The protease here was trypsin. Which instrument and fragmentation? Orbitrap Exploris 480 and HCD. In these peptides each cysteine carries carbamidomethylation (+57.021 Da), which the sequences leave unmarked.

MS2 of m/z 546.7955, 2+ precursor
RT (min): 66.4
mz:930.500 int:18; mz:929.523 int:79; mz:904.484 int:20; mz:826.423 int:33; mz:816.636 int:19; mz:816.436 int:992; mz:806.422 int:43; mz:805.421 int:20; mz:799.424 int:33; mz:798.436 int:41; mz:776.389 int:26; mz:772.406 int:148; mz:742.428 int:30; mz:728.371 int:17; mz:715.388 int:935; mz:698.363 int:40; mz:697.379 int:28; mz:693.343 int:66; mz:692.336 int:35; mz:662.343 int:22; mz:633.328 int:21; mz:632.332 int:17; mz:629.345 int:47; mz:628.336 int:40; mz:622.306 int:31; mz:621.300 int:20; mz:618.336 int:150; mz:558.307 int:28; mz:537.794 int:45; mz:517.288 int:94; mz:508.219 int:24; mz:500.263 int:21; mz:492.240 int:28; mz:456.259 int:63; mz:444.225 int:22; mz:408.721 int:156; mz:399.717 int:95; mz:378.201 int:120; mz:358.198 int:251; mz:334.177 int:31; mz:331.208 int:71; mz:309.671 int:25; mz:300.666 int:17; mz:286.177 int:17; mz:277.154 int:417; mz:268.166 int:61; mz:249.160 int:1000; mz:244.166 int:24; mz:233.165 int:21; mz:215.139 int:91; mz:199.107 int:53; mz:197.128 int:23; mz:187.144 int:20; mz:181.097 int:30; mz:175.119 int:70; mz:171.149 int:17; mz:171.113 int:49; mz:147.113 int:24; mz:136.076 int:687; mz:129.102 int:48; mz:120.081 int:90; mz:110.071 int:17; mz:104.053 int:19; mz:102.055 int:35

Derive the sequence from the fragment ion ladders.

The precursor at m/z 546.7955 with charge 2+ has a neutral mass of 1091.576 Da.

y ions read from the C-terminal end; the starting point is water plus a proton (19.018):
y1 175.119: +156.101 = R
y? 331.208: +156.089 = possibly R, or G + V
y? 517.288: +186.080 = W
y? 618.336: +101.048 = T
y? 715.388: +97.052 = P
y? 816.436: +101.048 = T
y? 929.523: +113.087 = L/I
Gap from the last y ion to MH+: 163.06 = Y

b ions read from the N-terminal end; the starting point is a proton (1.007):
b2 277.154: +276.147 = possibly L/I + Y
b3 378.201: +101.047 = T

That gives YLTPTW<156.089>R; these steps do not settle the rest. L is written for L/I.

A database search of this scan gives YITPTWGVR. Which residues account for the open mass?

156.089 Da is GV, whose residues add up to 156.090.
Total: 1091.576 Da calculated, 1091.576 Da from the precursor.

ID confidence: confident, 99%
Annotated peaks: 136.08 [immonium Y] | 171.11 [internal TP-CO] | 175.12 [y1+] | 181.10 [internal TP-H2O] | 187.14 [internal IT-CO] | 197.13 [internal IT-H2O] | 199.11 [internal TP] | 215.14 [internal IT] | 249.16 [a2+] | 277.15 [b2+] | 300.67 [y5-H2O++] | 309.67 [y5++] | 331.21 [y3+] | 358.20 [y6++] | 378.20 [b3+] | 399.72 [y7-H2O++] | 408.72 [y7++] | 444.23 [internal TWGV] | 456.26 [y8-H2O++] | 500.26 [y4-NH3+] | 517.29 [y4+] | 537.79 [p-H2O++] | 618.34 [y5+] | 697.38 [y6-H2O+] | 698.36 [y6-NH3+] | 715.39 [y6+] | 816.44 [y7+] | 929.52 [y8+]
Probably co-isolated: ATILALGEM[+15.9949]R (2+), giving 286.18 [b3+] | 508.22 [y4+] | 621.30 [y5+] | 692.34 [y6+] | 805.42 [y7+]